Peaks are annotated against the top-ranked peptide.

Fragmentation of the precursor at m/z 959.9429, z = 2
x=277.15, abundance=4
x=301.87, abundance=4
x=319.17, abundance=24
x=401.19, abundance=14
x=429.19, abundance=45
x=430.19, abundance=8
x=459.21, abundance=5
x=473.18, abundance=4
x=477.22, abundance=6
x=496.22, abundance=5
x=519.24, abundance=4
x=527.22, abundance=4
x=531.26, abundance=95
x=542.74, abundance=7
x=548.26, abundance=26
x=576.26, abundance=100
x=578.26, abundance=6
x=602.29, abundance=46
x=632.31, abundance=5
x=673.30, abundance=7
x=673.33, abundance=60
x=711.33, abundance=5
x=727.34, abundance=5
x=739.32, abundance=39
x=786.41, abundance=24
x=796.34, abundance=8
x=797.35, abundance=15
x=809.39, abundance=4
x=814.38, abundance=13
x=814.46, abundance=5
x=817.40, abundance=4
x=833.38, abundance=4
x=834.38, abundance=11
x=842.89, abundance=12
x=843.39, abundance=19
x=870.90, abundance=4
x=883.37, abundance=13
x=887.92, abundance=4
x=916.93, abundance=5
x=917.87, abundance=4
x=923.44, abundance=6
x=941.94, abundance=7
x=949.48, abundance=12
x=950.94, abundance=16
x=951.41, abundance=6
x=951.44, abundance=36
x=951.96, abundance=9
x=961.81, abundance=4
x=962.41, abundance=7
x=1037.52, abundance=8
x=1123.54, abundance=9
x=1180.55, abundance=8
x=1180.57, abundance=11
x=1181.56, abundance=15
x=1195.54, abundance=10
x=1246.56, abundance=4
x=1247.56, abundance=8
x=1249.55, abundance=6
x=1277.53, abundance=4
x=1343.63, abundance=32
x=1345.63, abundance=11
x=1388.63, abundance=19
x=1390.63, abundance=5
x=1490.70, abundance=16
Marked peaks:
* 319.17 = y(3)
* 531.26 = y(5)
* 602.29 = y(6)
* 673.33 = y(7)
* 786.41 = y(8)
* 949.48 = y(9)
* 1123.54 = y(11)
* 1180.57 = y(12)
* 1343.63 = y(13)
* 1490.70 = y(14)
* 814.38 = y(15)++
* 842.89 = y(16)++
* 429.19 = b(4)
* 576.26 = b(5)
* 739.32 = b(6)
* 796.34 = b(7)
* 883.37 = b(8)
* 1246.56 = b(11)
* 1388.63 = b(13)
* 834.38 = y(16)-NH3++
* 401.19 = a(4)
* 548.26 = a(5)
* 711.33 = a(6)
* 950.94 = precursor-H2O++
* 843.39 = y(16)++ isotope
* 951.44 = precursor-H2O++ isotope
Peptide call: SFGHFYGSSYIAAPDGSR [near certain, 99%]
Modifications: none
Calculated mass: 1917.8646 Da
Intensity explained: 75%
Cleavages seen: 13 of 17
Order taken from the database: S1-F2, P14-D15, G16-R18

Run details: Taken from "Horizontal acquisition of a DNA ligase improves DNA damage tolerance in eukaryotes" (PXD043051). The sample derives from Adineta vaga. Conditions of this sample: material: whole animal soluble protein extract. Digestion was done with trypsin. Which instrument? timsTOF Pro.